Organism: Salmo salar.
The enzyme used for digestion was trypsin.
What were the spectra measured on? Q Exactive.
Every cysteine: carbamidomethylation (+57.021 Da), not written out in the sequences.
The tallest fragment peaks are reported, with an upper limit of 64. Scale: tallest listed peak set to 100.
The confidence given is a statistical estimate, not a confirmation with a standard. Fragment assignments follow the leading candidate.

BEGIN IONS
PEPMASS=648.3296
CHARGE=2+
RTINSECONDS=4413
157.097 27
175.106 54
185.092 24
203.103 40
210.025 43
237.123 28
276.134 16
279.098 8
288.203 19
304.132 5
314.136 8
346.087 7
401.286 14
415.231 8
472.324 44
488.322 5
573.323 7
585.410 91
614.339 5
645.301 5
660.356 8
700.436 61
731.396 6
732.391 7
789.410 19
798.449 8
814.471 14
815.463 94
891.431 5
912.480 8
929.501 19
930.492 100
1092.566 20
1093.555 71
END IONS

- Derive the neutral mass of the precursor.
  Multiplying (m/z − 1.00728) by 2 gives a neutral mass of 1294.645 Da.

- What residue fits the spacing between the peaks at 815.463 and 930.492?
  The spacing comes out at 115.029. That corresponds to aspartate (D), residue mass 115.027.

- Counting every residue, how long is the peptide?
  Its length is 11 residues.

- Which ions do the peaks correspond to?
  288.20: y(2) | 401.29: y(3) | 472.32: y(4) | 585.41: y(5) | 700.44: y(6) | 815.46: y(7) | 930.49: y(8) | 1093.56: y(9) | 203.10: b(2) | 912.48: y(8)-H2O | 185.09: b(2)-H2O | 175.11: a(2) | 279.10: internal YD | 346.09: internal DN[+0.9840]D

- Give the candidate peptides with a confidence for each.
  TTYDN[+0.9840]DIALIR - 0.99

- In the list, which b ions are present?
  b2.

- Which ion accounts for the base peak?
  What appears at m/z 930.492 is y(8), namely the last 8 residues (DNDIALIR), charge 1+.

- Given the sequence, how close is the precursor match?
  The error is +3.2 ppm relative to the theoretical m/z of 648.3275.